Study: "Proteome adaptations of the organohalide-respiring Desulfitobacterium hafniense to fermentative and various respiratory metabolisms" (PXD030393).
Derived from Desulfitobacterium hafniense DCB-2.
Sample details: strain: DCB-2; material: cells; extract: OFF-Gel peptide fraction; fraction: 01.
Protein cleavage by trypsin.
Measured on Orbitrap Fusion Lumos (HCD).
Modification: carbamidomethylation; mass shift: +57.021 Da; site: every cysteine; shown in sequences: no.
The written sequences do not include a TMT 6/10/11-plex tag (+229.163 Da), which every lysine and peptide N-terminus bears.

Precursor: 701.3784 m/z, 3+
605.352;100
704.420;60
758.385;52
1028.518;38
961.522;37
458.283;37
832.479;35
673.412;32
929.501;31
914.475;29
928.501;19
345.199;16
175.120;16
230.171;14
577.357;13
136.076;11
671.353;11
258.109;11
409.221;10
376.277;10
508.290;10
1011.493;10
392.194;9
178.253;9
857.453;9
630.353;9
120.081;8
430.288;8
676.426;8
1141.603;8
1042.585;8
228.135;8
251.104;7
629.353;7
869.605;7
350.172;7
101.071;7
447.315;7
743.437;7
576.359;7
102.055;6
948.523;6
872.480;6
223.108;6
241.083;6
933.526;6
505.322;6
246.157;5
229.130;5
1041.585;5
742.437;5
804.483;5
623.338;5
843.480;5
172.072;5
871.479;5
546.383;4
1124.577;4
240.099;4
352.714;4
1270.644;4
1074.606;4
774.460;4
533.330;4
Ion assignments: 175.12 y1 +R; 246.16 y2 +A; 409.22 y3 +Y; 508.29 y4 +V; 671.35 y5 +Y; 758.39 y6 +S; 857.45 y7 +V; 914.48 y8 +G; 1028.52 y9 +N; 1141.60 y10 +L; 1270.64 y11 +E; 345.20 b1 +D; 458.28 b2 +L; 605.35 b3 +F; 704.42 b4 +V; 832.48 b5 +Q; 961.52 b6 +E; 1074.61 b7 +L; 229.13 y2-NH3; 392.19 y3-NH3; 1011.49 y9-NH3; 1124.58 y10-NH3; 430.29 a2; 577.36 a3; 676.43 a4; 804.48 a5; 933.53 a6; 172.07 NG internal; 223.11 SY-CO internal; 228.14 VQ internal; 240.10 QE-H2O internal; 251.10 SY internal; 258.11 QE internal; 350.17 VSY internal; 101.07 imm. Q; 102.06 imm. E; 120.08 imm. F; 136.08 imm. Y; 230.17 whole tag
Leading candidate: DLFVQELNGVSYVYAR
Confidence in the match: 99%
PTMs: only the fixed ones | Formula: C94[13C]4H149N22[15N]O28 | Precursor error: +4.1 ppm | Explained intensity: 75% | Cleavages seen: 15 of 15 | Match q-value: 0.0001 | Protein match: Glycine--tRNA ligase beta subunit (glyS, B8FUJ0) | Location: 103-118 | Organism: Desulfitobacterium hafniense | Residues whose order the peaks leave open: none